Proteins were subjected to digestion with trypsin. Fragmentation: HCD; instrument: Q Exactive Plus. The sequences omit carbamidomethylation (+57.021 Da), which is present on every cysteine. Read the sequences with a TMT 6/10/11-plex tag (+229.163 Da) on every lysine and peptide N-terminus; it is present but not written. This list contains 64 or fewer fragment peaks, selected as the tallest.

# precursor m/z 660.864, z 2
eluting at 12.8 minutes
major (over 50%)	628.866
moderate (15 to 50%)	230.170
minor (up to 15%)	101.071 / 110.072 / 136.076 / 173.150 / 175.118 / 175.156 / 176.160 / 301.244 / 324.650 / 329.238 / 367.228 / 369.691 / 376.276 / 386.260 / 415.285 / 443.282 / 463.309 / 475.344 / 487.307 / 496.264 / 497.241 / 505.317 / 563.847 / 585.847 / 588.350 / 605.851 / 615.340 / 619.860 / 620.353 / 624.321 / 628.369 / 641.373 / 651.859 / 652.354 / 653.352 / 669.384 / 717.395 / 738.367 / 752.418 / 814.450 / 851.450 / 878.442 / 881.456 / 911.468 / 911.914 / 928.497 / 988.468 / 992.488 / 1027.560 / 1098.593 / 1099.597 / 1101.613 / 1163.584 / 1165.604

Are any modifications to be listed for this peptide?
Yes. Modification entry: oxidation on M5.

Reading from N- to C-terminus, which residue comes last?
K = lysine.

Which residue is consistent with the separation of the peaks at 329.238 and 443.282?
They sit 114.044 apart, and that matches asparagine (N) (residue mass 114.043).

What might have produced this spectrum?
1) VNPEM[Oxidation]EK - 0.99

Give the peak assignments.
230.170,whole tag
301.244,a(1)
329.238,b(1)
376.276,y(1)
415.285,a(2)
443.282,b(2)
487.307,y(2)-H2O
505.317,y(2)
628.866,precursor-CH4SO++
651.859,precursor-H2O++
652.354,y(3)
669.384,b(4)
717.395,y(4)-CH4SO
752.418,b(5)-CH4SO
814.450,y(5)-CH4SO
878.442,y(5)
881.456,b(6)-CH4SO
928.497,y(6)-CH4SO
992.488,y(6)

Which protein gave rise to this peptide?
14 kDa phosphohistidine phosphatase (PHPT1L, A0A3Q3AHU9), residues 50 to 56.

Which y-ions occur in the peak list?
y1, y2, y3, y5 and y6.

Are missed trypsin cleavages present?
No missed cleavages.